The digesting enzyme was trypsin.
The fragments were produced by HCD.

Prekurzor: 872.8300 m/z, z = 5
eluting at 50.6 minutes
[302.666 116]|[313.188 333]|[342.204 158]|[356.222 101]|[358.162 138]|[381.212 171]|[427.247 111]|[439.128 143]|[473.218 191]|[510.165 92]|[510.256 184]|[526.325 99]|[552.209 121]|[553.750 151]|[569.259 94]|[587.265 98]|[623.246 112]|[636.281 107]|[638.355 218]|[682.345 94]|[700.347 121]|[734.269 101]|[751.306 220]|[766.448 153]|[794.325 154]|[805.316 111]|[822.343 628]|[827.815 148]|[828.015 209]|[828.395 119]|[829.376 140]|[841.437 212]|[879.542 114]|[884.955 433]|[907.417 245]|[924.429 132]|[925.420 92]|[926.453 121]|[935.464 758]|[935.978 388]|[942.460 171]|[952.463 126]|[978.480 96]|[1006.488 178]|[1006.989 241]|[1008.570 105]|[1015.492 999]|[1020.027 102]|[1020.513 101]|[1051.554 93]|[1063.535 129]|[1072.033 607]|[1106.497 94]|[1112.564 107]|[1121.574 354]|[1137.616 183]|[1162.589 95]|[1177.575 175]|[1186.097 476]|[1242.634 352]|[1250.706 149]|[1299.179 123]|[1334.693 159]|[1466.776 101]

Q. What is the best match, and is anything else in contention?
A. AQLC[+57.0215]YDAINGAGTDELALIEVIC[+57.0215]TSTNSEIEELKKEYAK (99%)

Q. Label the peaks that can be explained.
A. {"313.188": "b3", "342.204": "internal IEV", "358.162": "internal DEL", "381.212": "y3", "439.128": "internal C[+57.0215]YD", "473.218": "b4", "510.165": "internal C[+57.0215]YDA", "510.256": "y4", "552.209": "internal LC[+57.0215]YD", "636.281": "b5", "638.355": "y5", "751.306": "b6", "766.448": "y6", "805.316": "b7-NH3", "822.343": "b7", "841.437": "y14 2+", "879.542": "y7", "884.955": "y15 2+", "1006.488": "y17-H2O 2+", "1006.989": "y17-NH3 2+", "1008.570": "y8", "1015.492": "y17 2+", "1063.535": "y18-NH3 2+", "1072.033": "y18 2+", "1106.497": "b10", "1112.564": "y19-H2O 2+", "1121.574": "y19 2+", "1137.616": "y9", "1177.575": "y20-NH3 2+", "1186.097": "y20 2+", "1242.634": "y21 2+", "1250.706": "y10", "1299.179": "y22 2+", "1334.693": "y23 2+", "1466.776": "y12"}

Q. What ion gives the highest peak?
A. The identity of the m/z 1015.492 peak is y17 2+: the last 17 residues (CTSTNSEIEELKKEYAK), charge 2+.

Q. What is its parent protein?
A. Annexin (EmuJ_000041200, A0A087VWP5), residues 100 to 138.

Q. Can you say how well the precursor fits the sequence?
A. From the calculated m/z, 872.8300, an error of 0.0 ppm follows.